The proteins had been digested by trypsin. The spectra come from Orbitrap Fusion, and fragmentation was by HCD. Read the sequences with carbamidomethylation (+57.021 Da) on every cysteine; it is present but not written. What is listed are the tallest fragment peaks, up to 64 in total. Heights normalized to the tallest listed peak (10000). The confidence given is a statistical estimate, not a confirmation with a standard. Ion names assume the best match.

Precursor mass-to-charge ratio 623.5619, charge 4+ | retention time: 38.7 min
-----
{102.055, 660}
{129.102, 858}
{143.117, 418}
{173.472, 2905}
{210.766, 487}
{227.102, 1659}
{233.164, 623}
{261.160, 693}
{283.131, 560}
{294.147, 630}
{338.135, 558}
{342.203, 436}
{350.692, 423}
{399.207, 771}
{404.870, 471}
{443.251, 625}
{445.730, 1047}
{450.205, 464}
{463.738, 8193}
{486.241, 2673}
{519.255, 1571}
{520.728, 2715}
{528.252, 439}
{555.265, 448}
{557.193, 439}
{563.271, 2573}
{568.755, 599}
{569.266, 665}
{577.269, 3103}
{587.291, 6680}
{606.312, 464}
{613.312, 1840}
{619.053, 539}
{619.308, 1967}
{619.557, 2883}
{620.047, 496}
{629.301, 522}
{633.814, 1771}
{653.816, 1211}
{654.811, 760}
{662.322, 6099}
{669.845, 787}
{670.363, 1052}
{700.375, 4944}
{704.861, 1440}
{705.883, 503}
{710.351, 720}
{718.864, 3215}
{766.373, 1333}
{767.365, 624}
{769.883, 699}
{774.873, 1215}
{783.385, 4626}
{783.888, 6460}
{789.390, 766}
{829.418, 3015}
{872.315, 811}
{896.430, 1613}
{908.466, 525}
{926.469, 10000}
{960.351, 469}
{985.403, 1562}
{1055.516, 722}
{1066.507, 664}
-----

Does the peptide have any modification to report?
No, none.

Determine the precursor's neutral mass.
The expression (m/z − 1.00728) × 4 evaluates to 2490.218 Da.

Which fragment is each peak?
399.207 = y3 +HSR, 486.241 = y4 +S, 587.291 = y5 +T, 294.147 = y5^2+, 700.375 = y6 +L, 350.692 = y6^2+, 829.418 = y7 +E, 926.469 = y8 +P, 463.738 = y8^2+, 1055.516 = y9 +E, 613.312 = y11^2+ +GL, 766.373 = b6, 520.728 = b8^2+ +CN, 577.269 = b9^2+ +L, 633.814 = b10^2+ +L, 662.322 = b11^2+ +G, 718.864 = b12^2+ +L, 783.385 = b13^2+ +E, 896.430 = b15^2+ +PE, 908.466 = y8-H2O, 519.255 = y9-H2O^2+, 568.755 = b9-NH3^2+, 653.816 = b11-NH3^2+, 710.351 = b12-NH3^2+, 774.873 = b13-NH3^2+, 619.053 = p-H2O^4+, 619.308 = p-NH3^4+, 227.102 = internal-EP, 102.055 = E immonium, 619.557 = p-NH3^4+ iso1, 783.888 = b13^2+ iso1

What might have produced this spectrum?
  KEIEEHCNLLGLEPELTSHSR	confident

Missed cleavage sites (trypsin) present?
1, after K1.

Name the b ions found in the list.
b6, b8, b9, b10, b11, b12, b13 and b15.

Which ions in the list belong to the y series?
y3, y4, y5, y6, y7, y8, y9 and y11.

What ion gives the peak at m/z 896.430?
m/z 896.430 is b15^2+: the first 15 residues (KEIEEHCNLLGLEPE), charge 2+.